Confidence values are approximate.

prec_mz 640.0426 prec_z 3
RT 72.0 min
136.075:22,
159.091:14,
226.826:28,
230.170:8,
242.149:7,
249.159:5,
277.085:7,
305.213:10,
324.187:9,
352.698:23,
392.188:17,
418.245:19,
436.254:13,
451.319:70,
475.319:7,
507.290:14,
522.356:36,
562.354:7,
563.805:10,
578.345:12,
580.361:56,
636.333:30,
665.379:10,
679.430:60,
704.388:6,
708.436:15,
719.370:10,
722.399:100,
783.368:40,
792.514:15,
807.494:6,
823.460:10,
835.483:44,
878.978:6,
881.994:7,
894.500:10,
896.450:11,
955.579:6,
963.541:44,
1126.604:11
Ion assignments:
mz,ion
451.319,y1+ +K[TMTpro]
580.361,y2+ +E
679.430,y3+ +V
792.514,y4+ +I
955.579,y5+ +Y
578.345,b3+ +[TMTpro]-TTA
665.379,b4+ +S
722.399,b5+ +G
835.483,b6+ +L
963.541,b7+ +Q
1126.604,b8+ +Y
562.354,y2-H2O+
704.388,b5-H2O+
242.149,internal LQ
136.075,Imm-Y
305.213,whole tag
Potential peptides:
- [TMTpro]-TTASGLQYIVEK[TMTpro] (prob. 99%)
Modified residues: a TMTpro tag on the N-terminus and a TMTpro tag on K12 | Monoisotopic mass: 1917.1068 Da | Intensity explained: 57% | From protein: Peptidyl-prolyl cis-trans isomerase (fkpA, Q6MK44) | Residues: 117-128 | Species: Bdellovibrio bacteriovorus | Precursor neutral mass: 1917.106 Da | Residues whose order the peaks leave open: T1-A3

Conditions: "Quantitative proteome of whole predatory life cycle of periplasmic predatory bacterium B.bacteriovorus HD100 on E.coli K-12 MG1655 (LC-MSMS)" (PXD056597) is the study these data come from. Sample organism: Bdellovibrio bacteriovorus HD100. The sample: strain: HD100 and K-12 MG1655; material: cell pellet; genotype: wild type; medium: Ca/HEPES buffer. Peptides were produced with trypsin as the protease. These spectra were measured on Orbitrap Fusion Lumos.